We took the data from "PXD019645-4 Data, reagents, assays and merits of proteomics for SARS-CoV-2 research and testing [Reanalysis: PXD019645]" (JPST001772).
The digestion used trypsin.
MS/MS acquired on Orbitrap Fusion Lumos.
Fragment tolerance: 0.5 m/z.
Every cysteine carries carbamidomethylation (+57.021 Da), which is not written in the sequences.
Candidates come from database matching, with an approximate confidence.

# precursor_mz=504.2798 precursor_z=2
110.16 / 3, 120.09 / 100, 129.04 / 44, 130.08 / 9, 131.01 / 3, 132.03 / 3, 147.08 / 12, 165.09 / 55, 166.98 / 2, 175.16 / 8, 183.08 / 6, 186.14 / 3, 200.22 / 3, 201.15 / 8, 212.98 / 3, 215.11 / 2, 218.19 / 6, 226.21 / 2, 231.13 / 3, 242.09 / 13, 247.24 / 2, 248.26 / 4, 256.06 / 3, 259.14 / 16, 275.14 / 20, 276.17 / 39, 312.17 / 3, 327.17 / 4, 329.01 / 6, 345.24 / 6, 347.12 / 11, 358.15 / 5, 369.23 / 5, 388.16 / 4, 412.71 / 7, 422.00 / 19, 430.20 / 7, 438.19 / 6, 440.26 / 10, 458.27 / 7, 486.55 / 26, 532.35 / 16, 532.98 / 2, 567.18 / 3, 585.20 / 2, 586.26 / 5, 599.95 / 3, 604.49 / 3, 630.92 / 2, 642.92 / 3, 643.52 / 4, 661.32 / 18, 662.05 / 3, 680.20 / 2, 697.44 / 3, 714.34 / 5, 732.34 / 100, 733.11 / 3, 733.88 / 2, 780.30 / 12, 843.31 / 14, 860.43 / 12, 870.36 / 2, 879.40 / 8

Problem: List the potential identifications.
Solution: FQAEGSLKK 99%

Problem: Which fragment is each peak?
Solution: y7 732.34 | y1-H2O 129.04 | b2 276.17 | y2 275.14 | y6 661.32 | b2-NH3 259.14 | y5 532.35 | b8-H2O 843.31 | y1 147.08 | y8 860.43 | b3 347.12 | y7-H2O 714.34 | y3 388.16